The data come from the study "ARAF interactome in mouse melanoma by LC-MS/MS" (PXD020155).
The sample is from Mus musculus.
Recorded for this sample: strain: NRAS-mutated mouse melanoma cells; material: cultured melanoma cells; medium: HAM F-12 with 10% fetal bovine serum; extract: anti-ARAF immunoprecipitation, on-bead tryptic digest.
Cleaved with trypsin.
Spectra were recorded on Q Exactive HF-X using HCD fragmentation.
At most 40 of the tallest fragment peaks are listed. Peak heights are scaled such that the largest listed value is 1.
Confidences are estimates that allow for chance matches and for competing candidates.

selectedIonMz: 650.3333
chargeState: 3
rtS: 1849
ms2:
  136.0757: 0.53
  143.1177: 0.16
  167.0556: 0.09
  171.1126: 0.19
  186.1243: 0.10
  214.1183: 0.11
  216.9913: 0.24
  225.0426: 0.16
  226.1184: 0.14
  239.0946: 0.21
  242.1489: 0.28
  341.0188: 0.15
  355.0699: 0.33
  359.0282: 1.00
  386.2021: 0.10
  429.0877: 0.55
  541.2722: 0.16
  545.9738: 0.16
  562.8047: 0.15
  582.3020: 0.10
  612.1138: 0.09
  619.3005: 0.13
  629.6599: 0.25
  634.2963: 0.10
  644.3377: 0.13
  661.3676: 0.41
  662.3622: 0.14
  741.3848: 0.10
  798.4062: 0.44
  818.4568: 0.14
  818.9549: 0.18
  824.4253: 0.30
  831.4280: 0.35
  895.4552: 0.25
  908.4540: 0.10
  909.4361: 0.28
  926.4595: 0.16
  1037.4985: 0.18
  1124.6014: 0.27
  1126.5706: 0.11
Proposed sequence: KNVATFYAQQGSLHEQK
Assignment confidence: 90%
PTMs: none
Chemical formula: C86H133N25O27
Theoretical neutral mass: 1947.9803 Da
Matched intensity: 36%
Taxon: Mus musculus
Residues whose order the peaks leave open: K1-F6, S12-L13, H14-K17
Fragment annotation:
imm(Y): 136.0757
b2-NH3: 226.1184
y3-H2O: 386.2021
y4: 541.2722
precursor-H2O^3+: 644.3377
b6: 661.3676
y6: 741.3848
y7: 798.4062
b7: 824.4253
b8: 895.4552
y8-H2O: 908.4540
y8-NH3: 909.4361
y8: 926.4595
y9-NH3: 1037.4985